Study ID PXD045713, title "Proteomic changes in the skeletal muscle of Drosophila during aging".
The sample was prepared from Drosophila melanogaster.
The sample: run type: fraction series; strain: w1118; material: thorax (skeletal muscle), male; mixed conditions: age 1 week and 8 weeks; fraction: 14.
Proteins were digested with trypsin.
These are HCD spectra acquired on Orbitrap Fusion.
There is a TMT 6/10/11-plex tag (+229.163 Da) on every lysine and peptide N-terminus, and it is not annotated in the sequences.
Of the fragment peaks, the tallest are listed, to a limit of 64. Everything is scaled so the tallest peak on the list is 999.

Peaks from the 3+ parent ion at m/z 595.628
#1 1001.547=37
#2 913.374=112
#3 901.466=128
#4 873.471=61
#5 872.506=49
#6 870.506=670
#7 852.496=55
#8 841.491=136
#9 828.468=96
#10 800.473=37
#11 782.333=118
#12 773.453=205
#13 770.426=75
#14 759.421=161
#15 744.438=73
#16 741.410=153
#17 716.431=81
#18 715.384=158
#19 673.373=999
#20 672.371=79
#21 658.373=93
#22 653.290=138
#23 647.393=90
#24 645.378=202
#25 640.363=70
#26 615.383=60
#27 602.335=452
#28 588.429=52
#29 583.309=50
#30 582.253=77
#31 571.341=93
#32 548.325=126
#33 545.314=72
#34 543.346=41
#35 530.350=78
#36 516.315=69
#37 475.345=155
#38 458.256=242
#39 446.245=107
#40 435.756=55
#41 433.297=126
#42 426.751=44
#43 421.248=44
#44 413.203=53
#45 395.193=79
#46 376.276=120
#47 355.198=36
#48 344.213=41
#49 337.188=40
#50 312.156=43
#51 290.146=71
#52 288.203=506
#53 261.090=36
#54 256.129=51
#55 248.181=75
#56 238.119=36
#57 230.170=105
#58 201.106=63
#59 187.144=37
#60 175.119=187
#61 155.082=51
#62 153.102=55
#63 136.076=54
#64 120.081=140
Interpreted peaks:
175.119 → y1 +R
290.146 → y2 +D
582.253 → y4 +YE
653.290 → y5 +A
782.333 → y6 +E
913.374 → y7 +M
344.213 → b1 +N
458.256 → b2 +N
571.341 → b3 +L
658.373 → b4 +S
759.421 → b5 +T
872.506 → b6 +I
640.363 → b4-H2O
741.410 → b5-H2O
543.346 → a3
136.076 → Imm-Y
230.170 → intact tag
Potential peptides: {"NNLSTIMEAYEDR": "very high, 99%"}
Molecular formula: C72[13C]4H122N19[15N]O27S; Intensity explained: 23%; Bond coverage: 11 of 12; Species: Drosophila melanogaster; Order not fixed by the main ion series: Y10-E11